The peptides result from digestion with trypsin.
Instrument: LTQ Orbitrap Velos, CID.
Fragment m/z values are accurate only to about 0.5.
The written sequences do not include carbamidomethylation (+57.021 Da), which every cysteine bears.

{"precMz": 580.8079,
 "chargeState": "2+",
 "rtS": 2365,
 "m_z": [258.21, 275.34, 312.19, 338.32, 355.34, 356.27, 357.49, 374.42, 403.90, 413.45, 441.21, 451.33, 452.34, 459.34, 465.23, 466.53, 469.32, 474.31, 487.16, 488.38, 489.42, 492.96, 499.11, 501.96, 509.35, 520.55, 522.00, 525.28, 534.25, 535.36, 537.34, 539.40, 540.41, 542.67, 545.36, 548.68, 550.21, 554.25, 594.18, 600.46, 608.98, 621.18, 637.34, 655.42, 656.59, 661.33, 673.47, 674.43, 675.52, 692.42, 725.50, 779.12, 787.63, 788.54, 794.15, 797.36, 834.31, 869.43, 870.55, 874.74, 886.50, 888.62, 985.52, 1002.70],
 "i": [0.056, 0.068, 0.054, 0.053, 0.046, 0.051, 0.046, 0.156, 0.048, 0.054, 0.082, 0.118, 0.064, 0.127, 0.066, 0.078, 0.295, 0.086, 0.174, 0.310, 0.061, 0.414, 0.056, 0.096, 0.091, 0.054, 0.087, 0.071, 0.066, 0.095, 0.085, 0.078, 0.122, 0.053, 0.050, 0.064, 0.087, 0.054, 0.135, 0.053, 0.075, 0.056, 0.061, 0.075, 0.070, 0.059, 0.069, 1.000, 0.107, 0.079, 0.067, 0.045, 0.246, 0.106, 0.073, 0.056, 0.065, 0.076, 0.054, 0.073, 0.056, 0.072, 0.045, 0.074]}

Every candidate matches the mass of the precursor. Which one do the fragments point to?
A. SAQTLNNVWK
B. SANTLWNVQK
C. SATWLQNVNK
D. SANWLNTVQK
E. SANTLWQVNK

B fits best. Matched fragment ions of the b and y series: 4 for A, 12 for B, 5 for C, 9 for D and 10 for E.

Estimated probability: 99%
Peak annotations: 258.21 y2-17 | 275.34 y2 | 374.42 y3 or b4 | 459.34 a5 | 469.32 b5-18 | 487.16 b5 | 488.38 y4 | 489.42 y4 isotope | 492.96 y8-18^2 | 501.96 y8^2 | 537.34 y9^2 | 655.42 b6-18 | 673.47 b6 | 674.43 y5 | 675.52 y5 isotope | 787.63 y6 or b7 | 886.50 b8 | 888.62 y7 | 1002.70 y8